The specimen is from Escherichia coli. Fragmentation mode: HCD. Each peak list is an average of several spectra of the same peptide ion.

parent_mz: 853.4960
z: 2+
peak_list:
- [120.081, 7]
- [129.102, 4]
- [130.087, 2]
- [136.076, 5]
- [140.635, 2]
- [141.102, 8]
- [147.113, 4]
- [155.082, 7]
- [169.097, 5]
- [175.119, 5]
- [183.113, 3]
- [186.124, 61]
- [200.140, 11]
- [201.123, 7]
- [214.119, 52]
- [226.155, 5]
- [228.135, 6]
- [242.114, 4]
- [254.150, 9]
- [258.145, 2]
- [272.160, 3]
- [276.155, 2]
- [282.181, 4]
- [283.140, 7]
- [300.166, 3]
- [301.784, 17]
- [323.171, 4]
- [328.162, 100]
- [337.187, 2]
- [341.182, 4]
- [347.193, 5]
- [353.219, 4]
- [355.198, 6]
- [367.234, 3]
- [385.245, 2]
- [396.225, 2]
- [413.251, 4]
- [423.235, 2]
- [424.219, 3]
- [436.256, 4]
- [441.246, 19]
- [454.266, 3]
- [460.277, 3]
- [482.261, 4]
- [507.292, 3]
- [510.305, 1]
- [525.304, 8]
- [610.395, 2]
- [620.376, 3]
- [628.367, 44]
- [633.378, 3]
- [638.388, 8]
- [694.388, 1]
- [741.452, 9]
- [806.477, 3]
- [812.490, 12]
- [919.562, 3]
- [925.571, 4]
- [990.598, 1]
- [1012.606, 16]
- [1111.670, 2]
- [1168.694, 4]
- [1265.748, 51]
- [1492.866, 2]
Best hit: (cam)-GVNLPGVSIALPALAEK, 99%
Modified residues: carbamidomethylation on the N-terminus | Elemental formula: C77H132N20O23 | Matched intensity: 84% | Protein match: Pyruvate kinase I (pykF, P0AD61) | Location: 157-173 | Residues the ladder does not order: G1-V2, P12-A13
Labelled peaks: y_1-H2O+ (129.102) | y_1-NH3+ (130.087) | int. PA-CO (141.102) | y_1+ (147.113) | int. PG (155.082) | int. PA (169.097) | int. SI-H2O (183.113) | a_2+ (186.124) | int. NL-CO (200.140) | int. SI (201.123) | b_2+ (214.119) | int. NL (228.135) | int. PGV (254.150) | y_2-H2O+ (258.145) | int. SIA (272.160) | y_2+ (276.155) | int. ALP (282.181) | a_3+ (300.166) | b_3+ (328.162) | int. PGVS (341.182) | y_3+ (347.193) | int. ALPA (353.219) | int. LPGV (367.234) | int. SIAL (385.245) | a_4+ (413.251) | b_4-H2O+ (423.235) | b_4-NH3+ (424.219) | b_4+ (441.246) | int. PGVSI (454.266) | y_4+ (460.277) | int. PALAE (482.261) | int. PGVSIA (525.304) | y_6+ (628.367) | y_13++ (633.378) | b_7+ (694.388) | y_7+ (741.452) | y_8+ (812.490) | y_9+ (925.571) | y_10+ (1012.606) | y_11+ (1111.670) | y_12+ (1168.694) | y_13+ (1265.748) | y_15+ (1492.866)